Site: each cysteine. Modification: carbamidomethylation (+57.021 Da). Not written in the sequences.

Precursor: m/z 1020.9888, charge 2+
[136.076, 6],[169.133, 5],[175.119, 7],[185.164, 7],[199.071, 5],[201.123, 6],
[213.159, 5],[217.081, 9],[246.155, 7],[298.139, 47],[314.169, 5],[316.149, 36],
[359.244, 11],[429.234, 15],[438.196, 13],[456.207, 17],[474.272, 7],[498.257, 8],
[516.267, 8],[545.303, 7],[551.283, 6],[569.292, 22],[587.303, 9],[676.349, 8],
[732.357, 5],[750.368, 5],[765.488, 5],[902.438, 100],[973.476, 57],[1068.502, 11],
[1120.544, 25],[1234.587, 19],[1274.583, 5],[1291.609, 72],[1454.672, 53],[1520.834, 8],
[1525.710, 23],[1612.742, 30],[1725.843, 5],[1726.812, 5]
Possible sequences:
- DTVLSAYGNFAPEMADIAR, probability 0.99
Modified residues: none | Chemical formula: C89H137N23O30S | Calculated mass: 2039.9622 Da | Intensity explained: 89% | Measured neutral mass: 2039.963 Da
Peak annotations: 136.076 imm(Y), 175.119 y1, 185.164 int(VL-CO), 199.071 b2-H2O, 201.123 int(TV), 213.159 int(VL), 217.081 b2, 246.155 y2, 298.139 b3-H2O, 316.149 b3, 359.244 y3, 429.234 b4, 498.257 b5-H2O, 516.267 b5, 545.303 y5, 569.292 b6-H2O, 587.303 b6, 676.349 y6, 732.357 b7-H2O, 750.368 b7, 902.438 y8, 973.476 y9, 1068.502 b10, 1120.544 y10, 1234.587 y11, 1274.583 y12-NH3, 1291.609 y12, 1454.672 y13, 1525.710 y14, 1612.742 y15

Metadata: The sample was digested using trypsin. The peptide ions were fragmented by HCD; the mass spectrometer was Orbitrap Exploris 480.